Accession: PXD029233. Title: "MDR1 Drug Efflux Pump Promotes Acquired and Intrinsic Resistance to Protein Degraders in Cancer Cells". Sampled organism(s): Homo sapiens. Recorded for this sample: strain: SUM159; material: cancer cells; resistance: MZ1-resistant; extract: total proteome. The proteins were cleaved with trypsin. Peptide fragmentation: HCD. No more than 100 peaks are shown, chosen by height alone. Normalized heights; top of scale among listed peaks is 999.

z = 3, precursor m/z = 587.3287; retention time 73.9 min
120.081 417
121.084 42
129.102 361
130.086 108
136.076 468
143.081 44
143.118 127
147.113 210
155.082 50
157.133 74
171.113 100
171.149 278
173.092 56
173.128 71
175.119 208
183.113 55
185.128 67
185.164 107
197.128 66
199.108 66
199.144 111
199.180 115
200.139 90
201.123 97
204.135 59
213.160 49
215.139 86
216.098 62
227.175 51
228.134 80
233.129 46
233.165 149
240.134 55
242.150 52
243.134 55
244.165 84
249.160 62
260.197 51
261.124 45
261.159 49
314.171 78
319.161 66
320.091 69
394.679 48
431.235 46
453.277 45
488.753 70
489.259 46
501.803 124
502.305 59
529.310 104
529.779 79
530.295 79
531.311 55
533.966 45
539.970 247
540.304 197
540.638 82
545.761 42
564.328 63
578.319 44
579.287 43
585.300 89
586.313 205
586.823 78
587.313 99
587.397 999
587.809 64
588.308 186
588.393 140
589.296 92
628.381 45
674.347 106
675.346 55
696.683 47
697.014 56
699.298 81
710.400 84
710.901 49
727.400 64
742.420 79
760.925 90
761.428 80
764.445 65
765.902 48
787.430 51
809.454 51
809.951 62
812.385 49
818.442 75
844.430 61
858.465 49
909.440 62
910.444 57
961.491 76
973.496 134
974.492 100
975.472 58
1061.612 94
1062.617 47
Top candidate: [Carbamyl]-VPTTEKPTVTVNFRK
Confidence in the match: highly likely, 85%
Runners-up: n/a
Chemical formula: C78H130N22O24
Monoisotopic mass: 1758.9628 Da
Matched intensity: 25%
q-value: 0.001
Protein: Eukaryotic translation initiation factor 4 gamma 1 (EIF4G1, Q04637)
Precursor neutral mass: 1758.964 Da
Residues whose order the peaks leave open: T4-K6, P7-V9, T10-V11, N12-R14
Matched peaks: imm. F (120.081), imm. F 13C (121.084), y1-H2O+ (129.102), y1-NH3+ (130.086), b1+ (143.081), y1+ (147.113), b2+ (240.134), y9++ (531.311), y14+++ (539.970), y14+++ 13C (540.304), y14+++ 13C2 (540.638), y4+ (564.328), y12++ (710.400), y12++ 13C (710.901), y13++ (760.925), y13++ 13C (761.428), y6+ (764.445), y14++ (809.454), y14++ 13C (809.951), y9+ (1061.612), y9+ 13C (1062.617)